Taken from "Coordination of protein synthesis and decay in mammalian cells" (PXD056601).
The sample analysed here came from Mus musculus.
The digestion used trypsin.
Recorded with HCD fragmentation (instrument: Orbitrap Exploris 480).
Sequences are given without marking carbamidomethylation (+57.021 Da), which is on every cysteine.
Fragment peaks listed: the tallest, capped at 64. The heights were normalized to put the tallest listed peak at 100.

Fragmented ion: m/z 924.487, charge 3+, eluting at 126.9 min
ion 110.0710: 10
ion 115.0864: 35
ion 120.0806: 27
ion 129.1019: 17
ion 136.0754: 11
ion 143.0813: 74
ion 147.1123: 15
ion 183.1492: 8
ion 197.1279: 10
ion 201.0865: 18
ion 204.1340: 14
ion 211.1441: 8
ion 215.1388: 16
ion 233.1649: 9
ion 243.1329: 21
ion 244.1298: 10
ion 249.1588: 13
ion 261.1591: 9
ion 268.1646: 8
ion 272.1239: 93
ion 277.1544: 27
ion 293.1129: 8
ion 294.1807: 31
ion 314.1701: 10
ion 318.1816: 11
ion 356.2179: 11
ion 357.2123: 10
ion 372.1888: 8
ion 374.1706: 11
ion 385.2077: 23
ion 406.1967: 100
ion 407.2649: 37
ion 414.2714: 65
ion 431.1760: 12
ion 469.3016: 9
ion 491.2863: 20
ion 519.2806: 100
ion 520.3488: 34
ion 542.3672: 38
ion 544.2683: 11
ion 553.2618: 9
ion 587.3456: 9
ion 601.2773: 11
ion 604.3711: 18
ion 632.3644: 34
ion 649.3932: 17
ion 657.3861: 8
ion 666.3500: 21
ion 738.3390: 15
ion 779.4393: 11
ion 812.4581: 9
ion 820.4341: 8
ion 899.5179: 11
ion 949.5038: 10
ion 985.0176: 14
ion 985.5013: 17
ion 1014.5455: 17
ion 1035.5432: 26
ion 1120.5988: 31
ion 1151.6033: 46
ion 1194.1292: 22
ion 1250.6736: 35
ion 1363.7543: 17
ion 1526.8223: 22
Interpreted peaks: y1 +K (147.1123); y2 +G (204.1340); y4 +PL (414.2714); y5 +K (542.3672); y6 +D (657.3861); y8 +EL (899.5179); y9 +D (1014.5455); y10 +H (1151.6033); y11 +V (1250.6736); y12 +L (1363.7543); y13 +Y (1526.8223); y16^2+ +EEI (949.5038); y17^2+ +A (985.0176); y18^2+ +T (1035.5432); y20^2+ +GL (1120.5988); y21^2+ +F (1194.1292); b2 +AA (143.0813); b3 +E (272.1239); b4 +L (385.2077); y1-18 (129.1019); b10-18 (985.5013); a2 (115.0864); a3 (244.1298); a4 (357.2123); internal PL-28 (183.1492); internal LT-18 (197.1279); internal AE (201.0865); internal PL (211.1441); internal LT (215.1388); internal LF-28 (233.1649); internal EL (243.1329); internal IY-28 (249.1588); internal LF (261.1591); internal PLG (268.1646); internal IY (277.1544); internal AEL (314.1701); internal LFG (318.1816); internal EIY (406.1967); internal TAEE (431.1760); internal EIYL (519.2806); H immonium (110.0710); F immonium (120.0806); Y immonium (136.0754)
Proposed sequence: AAELFGLTAEEIYLVHDELDKPLGK
P(correct): 0.99
Could also be: none
Mods: none
Calculated monoisotopic mass: 2770.4429 Da
Organism: Mus musculus
Neutral mass: 2770.439 Da